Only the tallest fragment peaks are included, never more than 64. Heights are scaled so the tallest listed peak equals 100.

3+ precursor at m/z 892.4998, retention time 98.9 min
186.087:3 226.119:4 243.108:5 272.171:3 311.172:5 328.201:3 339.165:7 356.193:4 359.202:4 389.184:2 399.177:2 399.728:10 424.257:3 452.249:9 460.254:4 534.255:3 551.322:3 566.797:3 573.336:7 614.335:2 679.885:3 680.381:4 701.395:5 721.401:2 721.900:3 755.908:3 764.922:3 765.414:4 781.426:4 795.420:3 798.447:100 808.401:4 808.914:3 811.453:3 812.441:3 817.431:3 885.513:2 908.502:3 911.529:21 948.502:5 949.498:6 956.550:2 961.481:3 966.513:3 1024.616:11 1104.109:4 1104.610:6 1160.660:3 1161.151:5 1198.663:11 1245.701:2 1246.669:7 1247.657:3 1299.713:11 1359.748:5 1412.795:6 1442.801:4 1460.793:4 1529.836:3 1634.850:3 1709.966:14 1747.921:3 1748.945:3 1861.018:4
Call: QGGLLVNFHPSILTC(+71.04)LLPQLTSPR
Estimated confidence: probable
Molecular formula: C121H199N33O33S; Theoretical neutral mass: 2674.4629 Da; Precursor mass error: +5.5 ppm; Intensity explained: 83%; Bond coverage: 16 of 23; Protein match: Cullin-associated NEDD8-dissociated protein 1 (CAND1, Q86VP6); Taxon: Homo sapiens; Order not shown by the fragments: Q1-G2, V6-H9, P10-I12, P23-R24
Peak annotations:
798.447: y7
911.529: y8
1709.966: y15
1198.663: y10
1299.713: y11
1024.616: y9
399.728: y7++
452.249: b5-NH3
339.165: b4-NH3
1246.669: b12-NH3
573.336: y5
1104.610: y19++ 13C
1412.795: y12
949.498: b9-NH3
948.502: b9-H2O
701.395: y6
243.108: b3
1359.748: b13-NH3
781.426: y7-NH3
1104.109: y19++
460.254: y4
356.193: b4
1460.793: b14-NH3
680.381: b13-NH3++
226.119: PQ internal
359.202: y3
1861.018: b17-NH3
566.797: b11-H2O++
811.453: b8-H2O
679.885: b13-H2O++
1160.660: y20++
966.513: b9
1747.921: b16-NH3
551.322: b6-NH3
272.171: y2
328.201: a4
186.087: b2
817.431: b15-H2O++
1634.850: b15-NH3
1245.701: y22++
389.184: LTC(+71.04) internal
399.177: NFH internal

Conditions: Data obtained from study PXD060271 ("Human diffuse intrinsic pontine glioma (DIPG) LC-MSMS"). Taxonomy: Homo sapiens. The sample: material: cells; extract: anti-Flag immunoprecipitation. Cleaved with trypsin. MS2 spectra: HCD, acquired on Q Exactive HF.